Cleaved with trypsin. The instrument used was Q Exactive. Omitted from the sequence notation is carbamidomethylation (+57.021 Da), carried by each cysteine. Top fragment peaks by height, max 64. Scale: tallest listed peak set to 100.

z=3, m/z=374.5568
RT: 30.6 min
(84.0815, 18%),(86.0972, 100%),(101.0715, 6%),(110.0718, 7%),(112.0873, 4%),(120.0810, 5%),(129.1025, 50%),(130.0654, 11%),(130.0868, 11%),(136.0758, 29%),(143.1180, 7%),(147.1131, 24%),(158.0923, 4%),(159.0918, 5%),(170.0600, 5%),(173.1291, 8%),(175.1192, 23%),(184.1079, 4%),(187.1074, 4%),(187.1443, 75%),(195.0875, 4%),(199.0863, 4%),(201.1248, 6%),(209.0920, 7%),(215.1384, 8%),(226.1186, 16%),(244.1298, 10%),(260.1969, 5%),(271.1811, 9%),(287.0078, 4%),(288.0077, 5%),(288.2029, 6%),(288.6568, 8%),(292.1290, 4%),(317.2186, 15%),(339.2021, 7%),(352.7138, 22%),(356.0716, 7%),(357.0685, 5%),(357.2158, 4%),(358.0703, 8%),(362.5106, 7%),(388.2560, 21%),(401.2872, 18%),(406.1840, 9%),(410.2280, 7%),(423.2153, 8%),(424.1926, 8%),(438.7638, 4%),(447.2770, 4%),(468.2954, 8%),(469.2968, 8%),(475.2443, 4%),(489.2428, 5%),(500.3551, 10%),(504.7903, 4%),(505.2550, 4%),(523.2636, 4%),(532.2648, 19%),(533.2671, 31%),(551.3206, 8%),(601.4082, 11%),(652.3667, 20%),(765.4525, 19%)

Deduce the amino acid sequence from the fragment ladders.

The precursor sits at m/z 374.5568 with charge 3+, so the neutral mass is 1120.649 Da.

y-ion ladder, read starting at the C-terminus, from H2O plus a proton (19.018):
y1 147.1131: +128.0953 = K
y2 260.1969: +113.0838 = L/I
y3 317.2186: +57.0217 = G
y4 388.2560: +71.0374 = A
y5 551.3206: +163.0646 = Y
y6 652.3667: +101.0461 = T
y7 765.4525: +113.0858 = L/I
Last y ion to MH+: 356.20 = residues not identified by this step

So far the sequence reads (356.20 Da)LTYAGLK, with masses in place of the unread parts. I and L are not distinguished.

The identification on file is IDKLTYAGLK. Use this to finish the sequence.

The gap of 356.20 is IDK, calculated 356.206.
Whole peptide: calculated 1120.649 Da, measured 1120.649.

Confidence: 0.99
Assignments: 86.0972 is immonium L/I, 129.1025 is y1-H2O+, 136.0758 is immonium Y, 147.1131 is y1+, 388.2560 is y4+, 652.3667 is y6+, 765.4525 is y7+, 84.0815 is immonium K-NH3, 317.2186 is y3+, 130.0868 is y1-NH3+, 551.3206 is y5+, 339.2021 is b3-H2O+, 201.1248 is a2+, 260.1969 is y2+, 447.2770 is y8++, 504.7903 is y9++, 357.2158 is b3+, 438.7638 is y8-NH3++, 292.1290 is YAG internal